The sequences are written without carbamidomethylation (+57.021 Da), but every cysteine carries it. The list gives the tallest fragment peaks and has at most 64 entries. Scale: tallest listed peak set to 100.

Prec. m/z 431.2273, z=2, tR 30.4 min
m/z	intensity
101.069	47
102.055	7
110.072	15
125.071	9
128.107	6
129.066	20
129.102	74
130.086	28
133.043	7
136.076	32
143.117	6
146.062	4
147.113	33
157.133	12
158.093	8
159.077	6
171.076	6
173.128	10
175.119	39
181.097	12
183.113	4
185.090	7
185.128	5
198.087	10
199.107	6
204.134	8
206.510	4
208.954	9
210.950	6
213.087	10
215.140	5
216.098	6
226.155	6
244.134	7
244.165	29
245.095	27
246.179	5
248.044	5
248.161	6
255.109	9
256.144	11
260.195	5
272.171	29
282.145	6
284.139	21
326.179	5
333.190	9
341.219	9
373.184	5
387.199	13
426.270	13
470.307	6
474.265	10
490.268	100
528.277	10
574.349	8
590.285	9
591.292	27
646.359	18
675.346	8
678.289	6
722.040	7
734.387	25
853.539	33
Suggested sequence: GASGVPM[+15.9949]VK
Confidence: 98%
Elemental formula: C36H64N10O12S; Theoretical neutral mass: 860.4426 Da; Mass error: -2.9 ppm; Share of listed intensity explained: 38%; From protein: LP24076p (nis, Q9VQ22); Protein positions: 619-627; Neutral mass: 860.440 Da; Order taken from the database: G1-A2, G4-V5, P6-M7
Ions assigned:
101.069	47	a2
102.055	7	none
110.072	15	none
125.071	9	none
128.107	6	none
129.066	20	b2
129.102	74	y1-H2O
130.086	28	y1-NH3
133.043	7	none
136.076	32	none
143.117	6	none
146.062	4	none
147.113	33	y1
157.133	12	none
158.093	8	none
159.077	6	none
171.076	6	none
173.128	10	none
175.119	39	none
181.097	12	none
183.113	4	none
185.090	7	none
185.128	5	none
198.087	10	b3-H2O
199.107	6	none
204.134	8	none
206.510	4	none
208.954	9	none
210.950	6	none
213.087	10	none
215.140	5	none
216.098	6	b3
226.155	6	none
244.134	7	none
244.165	29	none
245.095	27	none
246.179	5	y2
248.044	5	none
248.161	6	none
255.109	9	b4-H2O
256.144	11	none
260.195	5	none
272.171	29	none
282.145	6	none
284.139	21	none
326.179	5	none
333.190	9	none
341.219	9	none
373.184	5	none
387.199	13	none
426.270	13	y4-CH4SO
470.307	6	none
474.265	10	none
490.268	100	y4
528.277	10	none
574.349	8	none
590.285	9	none
591.292	27	none
646.359	18	y6
675.346	8	none
678.289	6	none
722.040	7	none
734.387	25	none
853.539	33	none

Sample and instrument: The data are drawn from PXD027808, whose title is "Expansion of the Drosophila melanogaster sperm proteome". The sample analysed here came from Drosophila melanogaster. The sample: strain: w1118; material: sperm from seminal vesicles; time: 7 days old; medium: cornmeal medium. Protein digestion was performed with trypsin. Instrument = Q Exactive.